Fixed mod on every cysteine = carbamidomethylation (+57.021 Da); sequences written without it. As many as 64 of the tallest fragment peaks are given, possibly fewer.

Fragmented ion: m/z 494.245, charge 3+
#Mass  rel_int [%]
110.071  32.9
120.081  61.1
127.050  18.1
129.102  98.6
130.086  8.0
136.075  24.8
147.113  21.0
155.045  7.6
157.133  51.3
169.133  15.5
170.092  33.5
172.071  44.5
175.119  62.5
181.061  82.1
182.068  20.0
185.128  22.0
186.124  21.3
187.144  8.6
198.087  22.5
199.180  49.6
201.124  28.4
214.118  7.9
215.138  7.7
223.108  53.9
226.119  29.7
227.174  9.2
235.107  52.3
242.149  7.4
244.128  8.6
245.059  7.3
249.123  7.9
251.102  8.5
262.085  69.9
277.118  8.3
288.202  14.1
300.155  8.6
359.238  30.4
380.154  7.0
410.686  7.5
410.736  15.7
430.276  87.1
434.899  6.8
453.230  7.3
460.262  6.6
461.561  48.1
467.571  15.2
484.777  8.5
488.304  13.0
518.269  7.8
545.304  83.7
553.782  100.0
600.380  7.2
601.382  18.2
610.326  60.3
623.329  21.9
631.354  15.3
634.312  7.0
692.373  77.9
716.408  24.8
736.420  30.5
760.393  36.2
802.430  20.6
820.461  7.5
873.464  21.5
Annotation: 553.782: y10++, 430.276: y4, 545.304: y5, 692.373: y6, 262.085: b2, 175.119: y1, 120.081: immonium F, 610.326: y11++, 359.238: y3, 198.087: b2-CH4SO, 410.736: y7++, 288.202: y2, 820.461: y7, 245.059: b2-NH3
Ranking: {"NM[Oxidation]LGNDKFDAAIR": "99%"}
Modified residues: oxidation on M2 | Theoretical neutral mass: 1479.7140 Da

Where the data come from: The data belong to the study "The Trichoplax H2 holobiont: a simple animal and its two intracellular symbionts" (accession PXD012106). The sample derives from Trichoplax sp. H2. Sample conditions: material: whole animals. Digestion enzyme: trypsin. Which instrument and fragmentation? Q Exactive and HCD.